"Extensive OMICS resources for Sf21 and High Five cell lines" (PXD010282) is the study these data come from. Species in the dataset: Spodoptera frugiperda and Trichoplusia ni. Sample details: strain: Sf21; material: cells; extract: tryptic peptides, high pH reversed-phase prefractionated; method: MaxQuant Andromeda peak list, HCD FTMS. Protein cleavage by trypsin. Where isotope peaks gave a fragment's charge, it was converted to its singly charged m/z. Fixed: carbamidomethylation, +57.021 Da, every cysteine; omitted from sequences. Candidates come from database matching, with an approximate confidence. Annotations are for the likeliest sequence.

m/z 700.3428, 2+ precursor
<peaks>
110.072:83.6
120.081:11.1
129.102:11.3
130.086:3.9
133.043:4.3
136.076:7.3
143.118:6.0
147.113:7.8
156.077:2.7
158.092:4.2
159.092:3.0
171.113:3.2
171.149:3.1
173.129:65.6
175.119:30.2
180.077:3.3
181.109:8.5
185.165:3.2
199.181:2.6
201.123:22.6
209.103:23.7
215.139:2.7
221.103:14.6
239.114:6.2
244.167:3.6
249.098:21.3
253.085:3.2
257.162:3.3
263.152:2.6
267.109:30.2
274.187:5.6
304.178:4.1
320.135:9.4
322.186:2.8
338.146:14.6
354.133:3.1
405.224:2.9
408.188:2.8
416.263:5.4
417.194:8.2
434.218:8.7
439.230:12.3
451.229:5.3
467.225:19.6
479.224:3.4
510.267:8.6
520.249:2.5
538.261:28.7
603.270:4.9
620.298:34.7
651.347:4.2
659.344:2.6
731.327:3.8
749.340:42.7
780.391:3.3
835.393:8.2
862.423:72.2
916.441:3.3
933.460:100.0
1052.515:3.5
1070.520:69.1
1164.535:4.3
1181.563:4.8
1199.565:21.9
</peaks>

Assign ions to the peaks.
immonium H = 110.072, immonium C(cam) = 133.043, y1-NH3 = 158.092, immonium W = 159.092, a2 = 173.129, y1 = 175.119, int. HA-CO = 181.109, b2 = 201.123, int. HA = 209.103, int. EH-CO = 239.114, int. EH-H2O = 249.098, y2-NH3 = 257.162, int. EH = 267.109, y2 = 274.187, int. EHA-H2O = 320.135, int. HAI = 322.186, int. EHA = 338.146, y3-NH3 = 417.194, y3 = 434.218, a4 = 439.230, int. IEHA = 451.229, b4 = 467.225, a5 = 510.267, b5-H2O = 520.249, b5 = 538.261, y4-NH3 = 603.270, y4 = 620.298, b6 = 651.347, y5-H2O = 731.327, y5 = 749.340, b7 = 780.391, y6 = 862.423, y7-NH3 = 916.441, y7 = 933.460, y8-H2O = 1052.515, y8 = 1070.520, y9-H2O = 1181.563, y9 = 1199.565

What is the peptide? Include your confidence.
SIEHAIEWCVR
Confidence: 99%